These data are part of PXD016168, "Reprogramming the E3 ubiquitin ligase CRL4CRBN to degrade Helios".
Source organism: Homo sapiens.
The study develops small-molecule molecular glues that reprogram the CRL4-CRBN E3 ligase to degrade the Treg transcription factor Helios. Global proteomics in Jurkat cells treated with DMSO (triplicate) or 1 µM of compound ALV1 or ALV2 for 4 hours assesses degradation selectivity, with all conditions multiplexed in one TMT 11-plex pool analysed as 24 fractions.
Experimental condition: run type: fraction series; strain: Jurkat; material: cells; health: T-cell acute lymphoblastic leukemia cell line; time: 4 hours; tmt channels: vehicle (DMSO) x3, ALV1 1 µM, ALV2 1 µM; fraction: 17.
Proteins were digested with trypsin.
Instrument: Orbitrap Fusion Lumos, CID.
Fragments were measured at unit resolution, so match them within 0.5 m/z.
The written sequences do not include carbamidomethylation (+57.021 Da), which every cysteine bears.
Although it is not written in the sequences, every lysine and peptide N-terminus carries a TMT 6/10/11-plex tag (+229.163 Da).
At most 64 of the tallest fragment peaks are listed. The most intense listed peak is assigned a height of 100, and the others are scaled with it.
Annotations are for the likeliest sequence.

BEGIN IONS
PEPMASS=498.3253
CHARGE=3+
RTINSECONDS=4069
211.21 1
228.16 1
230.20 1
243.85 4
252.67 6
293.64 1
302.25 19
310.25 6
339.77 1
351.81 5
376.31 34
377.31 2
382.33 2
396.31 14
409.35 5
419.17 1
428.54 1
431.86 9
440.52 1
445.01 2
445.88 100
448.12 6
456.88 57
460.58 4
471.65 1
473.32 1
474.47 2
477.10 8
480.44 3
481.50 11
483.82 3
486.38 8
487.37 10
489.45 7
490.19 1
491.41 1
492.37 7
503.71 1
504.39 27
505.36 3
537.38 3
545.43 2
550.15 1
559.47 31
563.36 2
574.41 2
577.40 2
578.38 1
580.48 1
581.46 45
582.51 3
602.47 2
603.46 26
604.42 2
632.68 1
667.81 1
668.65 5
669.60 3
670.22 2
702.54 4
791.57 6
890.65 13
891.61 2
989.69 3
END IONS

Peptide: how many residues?
It has 9 residues.

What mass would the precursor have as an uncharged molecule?
1491.954 Da, i.e. (m/z − 1.00728) × 3.

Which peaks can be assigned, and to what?
445.88 (b6^2); 456.88 (y6^2); 581.46 (b3); 376.31 (y1); 559.47 (b8^2); 504.39 (y2); 603.46 (y3); 302.25 (y3^2); 396.31 (b5^2); 890.65 (b6); 487.37 (y2-17); 486.38 (y2-18 or b7-18^2); 791.57 (b5); 252.67 (y2^2); 351.81 (y4^2); 702.54 (y4); 989.69 (b7); 505.36 (y2 M+1); 582.51 (b3 M+1); 377.31 (y1 M+1); 604.42 (y3 M+1); 563.36 (b3-18); 891.61 (b6 M+1)

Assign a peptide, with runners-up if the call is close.
HTIPLVVQK - 0.99